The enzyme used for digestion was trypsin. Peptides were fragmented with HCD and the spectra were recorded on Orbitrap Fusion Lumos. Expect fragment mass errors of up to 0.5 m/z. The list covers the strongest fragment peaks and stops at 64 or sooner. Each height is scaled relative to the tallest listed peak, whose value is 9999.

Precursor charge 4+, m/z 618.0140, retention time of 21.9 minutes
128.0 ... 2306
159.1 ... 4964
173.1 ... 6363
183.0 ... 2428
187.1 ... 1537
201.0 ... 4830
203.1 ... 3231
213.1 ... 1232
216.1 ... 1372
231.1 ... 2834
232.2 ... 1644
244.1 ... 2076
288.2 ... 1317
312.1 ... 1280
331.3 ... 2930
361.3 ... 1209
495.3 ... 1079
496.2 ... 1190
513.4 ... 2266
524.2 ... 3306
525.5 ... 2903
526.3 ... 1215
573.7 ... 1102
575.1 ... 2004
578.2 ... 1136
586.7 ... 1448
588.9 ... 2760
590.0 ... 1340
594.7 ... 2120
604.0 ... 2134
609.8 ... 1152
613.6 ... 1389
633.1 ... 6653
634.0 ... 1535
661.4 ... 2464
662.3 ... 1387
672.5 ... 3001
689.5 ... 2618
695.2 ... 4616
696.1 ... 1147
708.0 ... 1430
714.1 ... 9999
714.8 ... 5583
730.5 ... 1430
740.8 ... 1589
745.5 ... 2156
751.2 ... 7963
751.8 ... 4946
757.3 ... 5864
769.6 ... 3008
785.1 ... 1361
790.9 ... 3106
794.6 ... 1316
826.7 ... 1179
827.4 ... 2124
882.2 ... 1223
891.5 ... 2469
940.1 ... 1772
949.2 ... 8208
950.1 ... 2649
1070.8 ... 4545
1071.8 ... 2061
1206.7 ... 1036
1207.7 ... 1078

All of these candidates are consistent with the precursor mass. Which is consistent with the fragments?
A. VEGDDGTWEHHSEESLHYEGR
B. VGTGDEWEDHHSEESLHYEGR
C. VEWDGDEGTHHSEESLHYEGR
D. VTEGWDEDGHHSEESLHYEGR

D fits best.

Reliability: 0.99
Fragment annotation:
* 159.1 = imm. W
* 173.1 = a2
* 183.0 = b2-H2O
* 201.0 = b2
* 312.1 = b3-H2O
* 331.3 = y5²⁺
* 361.3 = y3
* 513.4 = y13³⁺
* 524.2 = y4
* 594.7 = y15³⁺ or y10-H2O²⁺
* 604.0 = y10²⁺
* 613.6 = p-H2O⁴⁺
* 633.1 = y16³⁺
* 661.4 = y5
* 662.3 = y5 13C
* 672.5 = y11²⁺
* 695.2 = y17³⁺
* 714.1 = y18³⁺
* 740.8 = y12²⁺ or b13²⁺
* 757.3 = y19³⁺ or y6-NH3
* 769.6 = y13²⁺
* 790.9 = y20³⁺
* 826.7 = y14²⁺
* 891.5 = y15²⁺
* 949.2 = y16²⁺
* 1070.8 = y18²⁺